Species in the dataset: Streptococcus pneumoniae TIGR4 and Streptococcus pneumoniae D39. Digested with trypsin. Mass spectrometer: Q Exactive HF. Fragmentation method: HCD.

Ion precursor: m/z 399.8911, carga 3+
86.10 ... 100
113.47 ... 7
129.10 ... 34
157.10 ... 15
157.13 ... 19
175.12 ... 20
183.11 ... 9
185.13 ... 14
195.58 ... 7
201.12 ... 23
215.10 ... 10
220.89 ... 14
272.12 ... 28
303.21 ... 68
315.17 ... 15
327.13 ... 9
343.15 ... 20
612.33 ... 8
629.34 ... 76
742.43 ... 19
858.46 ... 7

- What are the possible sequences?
  * IAGVDIPNDKR	near certain, 99%

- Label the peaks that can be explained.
  Imm-L/I	86.10
y5	629.34
y2	303.21
internal GV-CO	129.10
internal GVD	272.12
y1	175.12
y6	742.43
a2	157.13
internal GV	157.10
y5 2+	315.17
b2	185.13
internal VD	215.10
internal PND	327.13

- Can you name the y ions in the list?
  y1, y2, y5 and y6.

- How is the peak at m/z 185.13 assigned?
  m/z 185.13 corresponds to b2, i.e. the first 2 residues (IA), charge 1+.

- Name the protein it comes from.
  Small ribosomal subunit protein uS13 (rpsM, Q04ML3, Streptococcus pneumoniae), residues 4 to 14.